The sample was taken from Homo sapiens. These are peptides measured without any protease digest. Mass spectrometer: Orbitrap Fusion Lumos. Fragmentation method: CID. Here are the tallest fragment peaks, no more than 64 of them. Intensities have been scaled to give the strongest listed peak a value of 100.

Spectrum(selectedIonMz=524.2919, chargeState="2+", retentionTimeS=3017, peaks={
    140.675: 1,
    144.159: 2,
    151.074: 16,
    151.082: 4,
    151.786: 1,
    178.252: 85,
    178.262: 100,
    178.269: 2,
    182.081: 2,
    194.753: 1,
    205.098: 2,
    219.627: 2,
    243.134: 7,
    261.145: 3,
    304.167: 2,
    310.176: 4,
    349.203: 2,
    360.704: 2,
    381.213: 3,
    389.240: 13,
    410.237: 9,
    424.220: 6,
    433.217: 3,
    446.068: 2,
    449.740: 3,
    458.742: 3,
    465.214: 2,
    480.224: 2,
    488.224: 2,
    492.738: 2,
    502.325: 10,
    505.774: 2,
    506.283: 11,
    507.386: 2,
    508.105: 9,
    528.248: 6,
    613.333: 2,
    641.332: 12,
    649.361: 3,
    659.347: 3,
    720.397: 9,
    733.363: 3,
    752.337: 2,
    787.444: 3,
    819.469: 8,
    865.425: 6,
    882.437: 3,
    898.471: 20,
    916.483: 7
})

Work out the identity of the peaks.
y2 +EL	261.15
y3 +K	389.24
y4 +I	502.33
y5 +M(+15.99)	649.36
y6 +A	720.40
y6 2+	360.70
y7 +V	819.47
y7 2+	410.24
b6	659.35
b7 +K	787.44
b8 +E	916.48
b8 2+	458.74
y2-H2O	243.13
b3-H2O	310.18
b4-H2O	381.21
b5-H2O	528.25
b6-H2O	641.33
b8-H2O	898.47
b8-H2O 2+	449.74

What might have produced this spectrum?
EVVAM(+15.99)IKEL
Match confidence: 99%
Other possibilities: n/a

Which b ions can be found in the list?
b6, b7 and b8.